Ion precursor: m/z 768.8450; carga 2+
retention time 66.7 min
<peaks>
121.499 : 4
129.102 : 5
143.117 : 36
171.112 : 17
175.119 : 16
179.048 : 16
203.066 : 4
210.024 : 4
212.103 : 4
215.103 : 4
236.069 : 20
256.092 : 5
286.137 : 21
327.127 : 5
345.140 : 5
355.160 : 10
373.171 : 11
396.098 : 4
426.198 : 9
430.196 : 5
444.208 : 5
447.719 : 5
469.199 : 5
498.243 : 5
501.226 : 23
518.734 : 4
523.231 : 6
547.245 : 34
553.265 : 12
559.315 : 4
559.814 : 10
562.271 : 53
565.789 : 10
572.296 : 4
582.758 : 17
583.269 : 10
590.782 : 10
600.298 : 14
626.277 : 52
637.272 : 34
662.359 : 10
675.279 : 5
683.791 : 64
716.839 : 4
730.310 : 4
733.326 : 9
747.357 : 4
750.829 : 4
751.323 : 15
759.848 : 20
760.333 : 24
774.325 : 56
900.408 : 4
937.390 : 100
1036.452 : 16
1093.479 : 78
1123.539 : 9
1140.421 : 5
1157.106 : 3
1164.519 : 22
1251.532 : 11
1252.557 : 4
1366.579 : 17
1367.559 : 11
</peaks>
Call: AVDSAGVYHNC[Carbamidomethyl]STR 99%
Modifications: carbamidomethylation on C11
Elemental formula: C62H97N21O23S
Calculated mass: 1535.6787 Da
Matched intensity: 73%
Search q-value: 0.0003
Measured neutral mass: 1535.675 Da
Residues the ladder does not order: C11-T13
Fragment ions: 143.12 -> a2; 171.11 -> b2; 175.12 -> y1; 203.07 -> internal DS; 215.10 -> internal VD; 286.14 -> b3; 355.16 -> b4-H2O; 373.17 -> b4; 426.20 -> b5-H2O; 444.21 -> b5; 469.20 -> y7^2; 501.23 -> b6; 518.73 -> y8^2; 523.23 -> y4; 547.25 -> y9^2; 582.76 -> y10^2; 600.30 -> b7; 626.28 -> y11^2; 637.27 -> y5; 675.28 -> y12-NH3^2; 683.79 -> y12^2; 733.33 -> y13^2; 759.85 -> prec-H2O^2; 760.33 -> prec-NH3^2; 774.33 -> y6; 900.41 -> b9; 937.39 -> y7; 1036.45 -> y8; 1093.48 -> y9; 1164.52 -> y10; 1251.53 -> y11; 1366.58 -> y12

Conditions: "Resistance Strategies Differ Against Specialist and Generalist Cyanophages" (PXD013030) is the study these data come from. Sample details: organism: Synechococcus; treatment: cyanophage infection. Cleaved with trypsin. Fragment spectra were generated by HCD and measured on Q Exactive.